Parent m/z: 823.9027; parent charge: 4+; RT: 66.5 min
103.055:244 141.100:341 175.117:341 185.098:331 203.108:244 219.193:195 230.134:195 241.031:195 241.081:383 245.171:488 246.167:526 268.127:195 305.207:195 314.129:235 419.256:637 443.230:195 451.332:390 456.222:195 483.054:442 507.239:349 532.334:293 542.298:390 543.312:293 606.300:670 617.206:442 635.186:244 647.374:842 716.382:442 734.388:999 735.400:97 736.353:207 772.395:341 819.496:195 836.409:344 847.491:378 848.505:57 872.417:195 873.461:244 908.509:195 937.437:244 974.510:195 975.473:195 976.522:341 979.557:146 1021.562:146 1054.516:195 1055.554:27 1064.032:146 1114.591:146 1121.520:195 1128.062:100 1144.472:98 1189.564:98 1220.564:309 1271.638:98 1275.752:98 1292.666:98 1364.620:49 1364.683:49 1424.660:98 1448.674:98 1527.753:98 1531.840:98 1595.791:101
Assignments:
175.117	y1 +R
507.239	y4 +NM[Oxidation]A
606.300	y5 +V
836.409	y7 +TE
937.437	y8 +T
419.256	b1 +[iTRAQ8plex]-N
532.334	b2 +L
647.374	b3 +D
734.388	b4 +S
847.491	b5 +L
976.522	b6 +E
1595.791	b11
1054.516	b15^2
1128.062	b16^2 +F
772.395	y7-CH4SO
716.382	b4-H2O
Best hit: [iTRAQ8plex]-NLDSLEEDLDFLRDQFTTTEVNM[Oxidation]AR, 99%
Modifications: an iTRAQ 8-plex tag on the N-terminus and oxidation on M23
Theoretical neutral mass: 3291.5872 Da
Backbone bonds with an ion: 14 of 24
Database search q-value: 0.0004
Protein match: Prefoldin subunit 3 (VBP1, P61758)
Taxon: Homo sapiens
Neutral mass: 3291.582 Da
Order taken from the database: E7-F11, L12-Q15, T19-E20, N22-A24

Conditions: The origin of the sample is Homo sapiens. Experimental condition: strain: Calu-3; material: cells. Proteolysis was carried out with trypsin. The spectra were recorded on TripleTOF 5600.